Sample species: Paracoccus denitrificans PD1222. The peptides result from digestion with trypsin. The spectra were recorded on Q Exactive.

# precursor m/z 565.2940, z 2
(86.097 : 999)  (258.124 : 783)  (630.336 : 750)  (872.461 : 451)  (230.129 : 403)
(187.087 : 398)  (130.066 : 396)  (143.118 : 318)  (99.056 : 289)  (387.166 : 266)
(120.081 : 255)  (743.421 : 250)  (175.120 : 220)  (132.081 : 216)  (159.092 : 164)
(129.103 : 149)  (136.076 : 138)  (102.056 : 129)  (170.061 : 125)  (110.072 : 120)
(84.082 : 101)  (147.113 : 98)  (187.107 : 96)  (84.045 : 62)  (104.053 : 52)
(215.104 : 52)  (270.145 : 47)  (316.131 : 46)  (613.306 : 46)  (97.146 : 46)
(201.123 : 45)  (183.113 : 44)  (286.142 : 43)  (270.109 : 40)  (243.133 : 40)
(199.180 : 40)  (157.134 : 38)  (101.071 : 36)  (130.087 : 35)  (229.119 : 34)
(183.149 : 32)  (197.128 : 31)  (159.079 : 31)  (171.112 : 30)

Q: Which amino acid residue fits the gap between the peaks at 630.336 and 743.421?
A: The observed gap, 113.085, agrees with the residue mass of leucine or isoleucine (L/I), 113.084.

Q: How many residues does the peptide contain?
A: It has 9 residues.

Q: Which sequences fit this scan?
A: AWELPATWR (secure, 98%)

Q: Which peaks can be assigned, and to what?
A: 175.120 y1 | 630.336 y5 | 743.421 y6 | 872.461 y7 | 258.124 b2 | 387.166 b3 | 613.306 y5-NH3 | 230.129 a2 | 243.133 int EL | 270.145 int PAT | 316.131 int WE | 84.045 imm(E-H2O) | 86.097 imm(L/I) | 102.056 imm(E) | 159.092 imm(W)

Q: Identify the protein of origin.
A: Nitroreductase domain-containing protein (Pden_5017, A1BC33), residues 157 to 165.

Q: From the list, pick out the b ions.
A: b2 and b3.

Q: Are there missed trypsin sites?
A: None were missed.